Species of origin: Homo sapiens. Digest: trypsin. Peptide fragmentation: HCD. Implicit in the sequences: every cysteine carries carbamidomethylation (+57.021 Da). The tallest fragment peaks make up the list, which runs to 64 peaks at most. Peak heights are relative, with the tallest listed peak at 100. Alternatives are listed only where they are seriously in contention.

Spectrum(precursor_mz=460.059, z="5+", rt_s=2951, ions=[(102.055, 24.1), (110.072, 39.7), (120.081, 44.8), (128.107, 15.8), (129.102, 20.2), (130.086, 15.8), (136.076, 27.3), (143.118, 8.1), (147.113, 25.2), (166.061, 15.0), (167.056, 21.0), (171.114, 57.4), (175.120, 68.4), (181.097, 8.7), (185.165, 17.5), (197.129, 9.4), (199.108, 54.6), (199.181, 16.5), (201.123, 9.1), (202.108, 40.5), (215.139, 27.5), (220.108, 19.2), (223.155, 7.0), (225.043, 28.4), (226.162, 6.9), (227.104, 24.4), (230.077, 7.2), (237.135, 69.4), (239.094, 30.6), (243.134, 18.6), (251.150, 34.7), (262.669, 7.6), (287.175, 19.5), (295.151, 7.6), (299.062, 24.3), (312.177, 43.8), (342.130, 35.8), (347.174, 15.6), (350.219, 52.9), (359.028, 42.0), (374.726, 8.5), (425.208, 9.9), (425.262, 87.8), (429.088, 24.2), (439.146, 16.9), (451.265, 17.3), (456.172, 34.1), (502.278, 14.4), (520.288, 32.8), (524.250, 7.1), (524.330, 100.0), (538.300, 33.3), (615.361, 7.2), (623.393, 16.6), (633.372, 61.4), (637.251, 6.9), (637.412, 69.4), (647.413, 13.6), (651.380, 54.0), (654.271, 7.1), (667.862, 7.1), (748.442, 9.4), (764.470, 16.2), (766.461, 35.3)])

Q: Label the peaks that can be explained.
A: 102.055 [immonium E], 110.072 [immonium H], 171.114 [internal PT-28], 175.120 [y1], 181.097 [internal PT-18], 197.129 [internal IT-18], 199.108 [internal PT], 201.123 [internal SL], 215.139 [internal IT], 223.155 [internal HI-28], 227.104 [internal PE], 230.077 [internal DN], 237.135 [b2], 243.134 [internal LE], 251.150 [internal HI], 262.669 [y4(2+)], 295.151 [y2-17], 312.177 [y2], 342.130 [internal PED], 350.219 [b3], 374.726 [y6-18(2+)], 425.262 [y3], 451.265 [b4], 456.172 [internal PEDN], 520.288 [b5-18], 524.330 [y4], 538.300 [b5], 633.372 [b6-18], 637.412 [y5], 651.380 [b6], 654.271 [internal PTPEDN], 667.862 [y11(2+)], 748.442 [y6-18], 764.470 [b7], 766.461 [y6]

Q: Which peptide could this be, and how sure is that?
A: VHITSLLPTPEDNLEIVLHR (prob. 0.99)

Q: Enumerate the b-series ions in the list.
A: b2, b3, b4, b5, b6 and b7.

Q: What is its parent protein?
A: Glycodelin (PAEP, P09466), residues 59 to 78.

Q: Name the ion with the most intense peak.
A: Ion: y4. m/z: 524.330. Corresponds to the last 4 residues (VLHR), charge 1+.